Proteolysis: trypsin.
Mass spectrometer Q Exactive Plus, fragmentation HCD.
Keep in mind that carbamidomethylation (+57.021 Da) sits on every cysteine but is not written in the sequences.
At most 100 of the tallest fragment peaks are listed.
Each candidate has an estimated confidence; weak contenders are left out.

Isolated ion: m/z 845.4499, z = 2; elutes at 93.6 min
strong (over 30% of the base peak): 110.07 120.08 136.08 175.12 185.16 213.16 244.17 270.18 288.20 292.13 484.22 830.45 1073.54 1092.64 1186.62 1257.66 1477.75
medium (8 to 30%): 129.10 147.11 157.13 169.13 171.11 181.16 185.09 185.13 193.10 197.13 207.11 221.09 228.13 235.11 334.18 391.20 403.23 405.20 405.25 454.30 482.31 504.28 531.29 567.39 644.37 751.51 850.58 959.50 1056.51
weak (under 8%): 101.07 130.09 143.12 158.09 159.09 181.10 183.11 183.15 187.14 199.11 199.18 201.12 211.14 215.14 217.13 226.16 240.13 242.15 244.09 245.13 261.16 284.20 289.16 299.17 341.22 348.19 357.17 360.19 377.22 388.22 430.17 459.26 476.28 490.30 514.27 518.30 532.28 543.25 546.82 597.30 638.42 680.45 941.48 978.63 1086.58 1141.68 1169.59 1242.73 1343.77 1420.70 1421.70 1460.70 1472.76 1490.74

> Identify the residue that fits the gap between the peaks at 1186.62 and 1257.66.
It works out to 71.04, which fits alanine (A) (residue mass 71.04).

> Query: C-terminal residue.
Arginine, i.e. R.

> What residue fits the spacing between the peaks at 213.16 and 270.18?
Taking the difference yields 57.02, in agreement with glycine (G), residue mass 57.02.

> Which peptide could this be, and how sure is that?
VLGYALNEWLQDIR, probability 99%

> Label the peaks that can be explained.
Q immonium 101.07
Y immonium 136.08
int. LG-CO 143.12
int. AL-CO 157.13
y1-NH3+ 158.09
W immonium 159.09
int. LG 171.11
y1+ 175.12
int. AL 185.13
a2+ 185.16
int. GY-CO 193.10
int. YA-CO 207.11
b2+ 213.16
int. GY 221.09
int. LN 228.13
int. YA 235.11
int. LQ 242.15
int. NE 244.09
b3+ 270.18
y2+ 288.20
int. GYA 292.13
int. ALN 299.17
int. LGY 334.18
int. YAL 348.19
int. LNE 357.17
y3+ 403.23
int. NEW 430.17
a5+ 476.28
b5+ 504.28
y4-NH3+ 514.27
y4+ 531.29
int. LNEW 543.25
y5+ 644.37
y6+ 830.45
y7-H2O+ 941.48
y7+ 959.50
y8-NH3+ 1056.51
y8+ 1073.54
y9-NH3+ 1169.59
y9+ 1186.62
y10+ 1257.66
y12+ 1477.75

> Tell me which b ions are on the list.
b2, b3 and b5.

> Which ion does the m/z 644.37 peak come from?
m/z 644.37: y5+, the last 5 residues (LQDIR), charge 1+.

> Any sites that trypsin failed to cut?
None.